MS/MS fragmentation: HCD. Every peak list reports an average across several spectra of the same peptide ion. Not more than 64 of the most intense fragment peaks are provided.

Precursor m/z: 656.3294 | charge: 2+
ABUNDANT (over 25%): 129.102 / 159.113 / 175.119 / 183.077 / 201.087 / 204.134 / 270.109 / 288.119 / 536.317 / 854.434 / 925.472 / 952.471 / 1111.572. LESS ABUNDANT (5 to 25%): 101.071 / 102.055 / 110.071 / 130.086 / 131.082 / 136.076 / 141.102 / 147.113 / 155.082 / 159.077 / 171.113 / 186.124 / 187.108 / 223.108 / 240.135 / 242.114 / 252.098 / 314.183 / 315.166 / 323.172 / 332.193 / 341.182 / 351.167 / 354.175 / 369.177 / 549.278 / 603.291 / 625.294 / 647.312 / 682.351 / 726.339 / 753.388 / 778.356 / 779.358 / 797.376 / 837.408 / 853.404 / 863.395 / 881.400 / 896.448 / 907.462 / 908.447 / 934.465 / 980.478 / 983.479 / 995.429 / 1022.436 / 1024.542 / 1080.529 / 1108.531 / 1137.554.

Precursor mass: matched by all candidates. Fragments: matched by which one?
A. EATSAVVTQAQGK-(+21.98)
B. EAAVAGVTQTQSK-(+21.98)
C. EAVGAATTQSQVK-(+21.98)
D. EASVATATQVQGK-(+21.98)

Candidate D, EASVATATQVQGK-(+21.98). The b and y ion matches total 4 for A, 2 for B, 2 for C and 9 for D.

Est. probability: 0.99
Ions assigned:
925.472  y9
854.434  y8
270.109  b3-H2O
201.087  b2
288.119  b3
1111.572  y11
159.113  internal SV-CO
183.077  b2-H2O
753.388  y7
131.082  internal AS-CO
1024.542  y10
102.055  a1
159.077  internal AS
187.108  internal SV
101.071  Imm-Q
908.447  y9-NH3
369.177  b4-H2O
837.408  y8-NH3
682.351  y6
354.175  y3
907.462  y9-H2O
171.113  internal VA